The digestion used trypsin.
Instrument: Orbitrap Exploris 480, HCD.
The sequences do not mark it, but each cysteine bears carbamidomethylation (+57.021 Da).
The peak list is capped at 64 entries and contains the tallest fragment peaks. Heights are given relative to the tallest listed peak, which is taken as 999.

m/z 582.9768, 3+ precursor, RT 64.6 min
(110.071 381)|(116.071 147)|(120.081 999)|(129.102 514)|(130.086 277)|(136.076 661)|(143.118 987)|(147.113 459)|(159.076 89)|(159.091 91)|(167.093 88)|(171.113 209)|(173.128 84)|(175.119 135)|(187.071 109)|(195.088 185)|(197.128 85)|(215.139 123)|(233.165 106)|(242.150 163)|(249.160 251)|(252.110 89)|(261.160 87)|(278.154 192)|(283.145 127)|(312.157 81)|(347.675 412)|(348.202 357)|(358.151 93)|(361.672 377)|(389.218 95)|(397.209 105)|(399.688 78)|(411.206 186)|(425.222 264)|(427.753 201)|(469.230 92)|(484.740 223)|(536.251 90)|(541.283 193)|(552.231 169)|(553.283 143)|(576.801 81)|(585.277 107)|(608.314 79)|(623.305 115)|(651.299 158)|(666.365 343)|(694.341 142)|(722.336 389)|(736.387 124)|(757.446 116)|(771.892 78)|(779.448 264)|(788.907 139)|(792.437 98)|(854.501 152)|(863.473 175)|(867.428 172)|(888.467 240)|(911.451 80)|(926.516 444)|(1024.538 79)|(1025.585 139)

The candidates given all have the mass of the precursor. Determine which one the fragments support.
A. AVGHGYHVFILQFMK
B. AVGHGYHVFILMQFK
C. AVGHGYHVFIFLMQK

It is A, AVGHGYHVFILQFMK. Ion matches (b and y): 16 for A, 14 for B and 13 for C.

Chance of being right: 99%
Peak assignments: y1 = 147.11, y2 = 278.15, y3 = 425.22, y4 = 553.28, y5 = 666.37, y6 = 779.45, y7 = 926.52, y8 = 1025.59, y13^2 = 788.91, b2 = 171.11, b6 = 585.28, b7 = 722.34, b7^2 = 361.67, b8^2 = 411.21, b9^2 = 484.74, b10^2 = 541.28, y1-18 = 129.10, y1-17 = 130.09, y4-17 = 536.25, a2 = 143.12, a7 = 694.34, int GH-28 = 167.09, int GH = 195.09, int FI-28 = 233.17, int LQ = 242.15, int GHG = 252.11, int FI = 261.16, int HGY = 358.15, int LQF = 389.22, immonium H = 110.07, immonium F = 120.08, immonium Y = 136.08